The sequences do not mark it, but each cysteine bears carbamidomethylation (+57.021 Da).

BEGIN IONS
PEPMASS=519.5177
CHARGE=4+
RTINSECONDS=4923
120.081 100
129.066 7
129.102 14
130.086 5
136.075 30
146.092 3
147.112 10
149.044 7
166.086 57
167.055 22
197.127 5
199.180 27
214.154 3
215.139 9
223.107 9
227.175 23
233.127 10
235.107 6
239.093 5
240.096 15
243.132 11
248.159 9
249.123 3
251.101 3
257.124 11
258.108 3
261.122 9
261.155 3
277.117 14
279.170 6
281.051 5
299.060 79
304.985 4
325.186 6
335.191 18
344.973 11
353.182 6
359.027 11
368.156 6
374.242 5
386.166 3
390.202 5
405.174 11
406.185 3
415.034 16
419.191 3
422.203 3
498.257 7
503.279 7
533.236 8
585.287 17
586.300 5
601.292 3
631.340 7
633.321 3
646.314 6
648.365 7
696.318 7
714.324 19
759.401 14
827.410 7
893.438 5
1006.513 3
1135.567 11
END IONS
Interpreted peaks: F immonium = 120.081, y1-H2O = 129.102, y1-NH3 = 130.086, Y immonium = 136.075, y1 = 147.112, y2 = 248.159, y3 = 335.191, y4 = 498.257, y5 = 585.287, b5 = 633.321, y6-H2O = 696.318, y6 = 714.324, y7 = 827.410, b7 = 893.438, b8 = 1006.513, b9 = 1135.567
Shortlist: {"LKDFEPYLEILESYSTK": "99%"}
Mods: none; Backbone bonds with an ion: 11 of 16; Protein: Sphingosine-1-phosphate lyase 1 (Sgpl1, Q8R0X7); Location: 9-25; Precursor neutral mass: 2074.042 Da; Residues the ladder does not order: L1-E5, P6-Y7

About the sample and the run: The sample originates from Mus musculus. Recorded for this sample: material: male germ cells; fraction: fraction 3. Digest: trypsin. MS instrument: Q Exactive HF | fragmentation: HCD.